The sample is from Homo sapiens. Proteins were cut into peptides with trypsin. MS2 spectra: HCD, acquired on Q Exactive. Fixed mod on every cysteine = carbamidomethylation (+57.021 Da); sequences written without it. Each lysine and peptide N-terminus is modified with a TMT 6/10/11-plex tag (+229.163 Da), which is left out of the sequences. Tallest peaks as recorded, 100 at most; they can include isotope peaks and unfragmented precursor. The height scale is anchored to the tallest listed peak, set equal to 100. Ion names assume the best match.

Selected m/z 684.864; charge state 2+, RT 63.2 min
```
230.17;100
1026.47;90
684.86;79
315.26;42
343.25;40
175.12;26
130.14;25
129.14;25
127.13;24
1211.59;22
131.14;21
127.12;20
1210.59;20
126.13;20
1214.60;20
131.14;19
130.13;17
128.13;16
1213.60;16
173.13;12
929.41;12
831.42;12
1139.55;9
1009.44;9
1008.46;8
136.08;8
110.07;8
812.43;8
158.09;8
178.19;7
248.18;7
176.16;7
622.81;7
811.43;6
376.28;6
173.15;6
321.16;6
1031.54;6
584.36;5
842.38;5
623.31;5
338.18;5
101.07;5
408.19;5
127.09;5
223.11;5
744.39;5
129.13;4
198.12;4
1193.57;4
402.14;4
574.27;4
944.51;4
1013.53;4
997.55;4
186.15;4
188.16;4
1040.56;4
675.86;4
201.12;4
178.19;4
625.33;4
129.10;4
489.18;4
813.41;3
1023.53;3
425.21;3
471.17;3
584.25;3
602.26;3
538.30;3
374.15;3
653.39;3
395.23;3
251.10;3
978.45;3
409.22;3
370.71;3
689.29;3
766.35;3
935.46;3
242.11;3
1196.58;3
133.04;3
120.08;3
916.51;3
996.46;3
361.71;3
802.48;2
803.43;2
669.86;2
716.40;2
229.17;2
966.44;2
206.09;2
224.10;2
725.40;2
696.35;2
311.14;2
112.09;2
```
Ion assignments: 175.12 (y1 +R) | 338.18 (y2 +Y) | 425.21 (y3 +S) | 538.30 (y4 +L) | 625.33 (y5 +S) | 842.38 (y7 +GC) | 929.41 (y8 +S) | 1026.47 (y9 +P) | 343.25 (b1 +L) | 584.36 (b4 +PSG) | 744.39 (b5 +C) | 831.42 (b6 +S) | 944.51 (b7 +L) | 1031.54 (b8 +S) | 158.09 (y1-NH3) | 321.16 (y2-NH3) | 408.19 (y3-NH3) | 1008.46 (y9-H2O) | 1009.44 (y9-NH3) | 813.41 (b6-H2O) | 1013.53 (b8-H2O) | 315.26 (a1) | 716.40 (a5) | 803.43 (a6) | 916.51 (a7) | 675.86 (precursor-H2O++) | 684.86 (precursor++) | 173.13 (internal SL-CO) | 201.12 (internal SL) | 223.11 (internal SY-CO) | 224.10 (internal PSG-H2O) | 242.11 (internal PSG) | 251.10 (internal SY) | 402.14 (internal PSGC) | 489.18 (internal PSGCS) | 602.26 (internal PSGCSL) | 112.09 (imm(R-NH3)) | 133.04 (imm(C(cam))) | 136.08 (imm(Y)) | 230.17 (intact tag) | 126.13 (reporter) | 127.12 (reporter) | 127.13 (reporter) | 128.13 (reporter) | 129.13 (reporter) | 129.14 (reporter) | 130.13 (reporter) | 130.14 (reporter) | 131.14 (reporter) | 131.14 (reporter)
Shortlist:
* LPSGCSLSYR [0.99]
Modifications: only the fixed ones | Explained intensity: 74% | Cleavages seen: 9 of 9 | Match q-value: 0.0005 | Protein's organism: Homo sapiens | Order taken from the database: none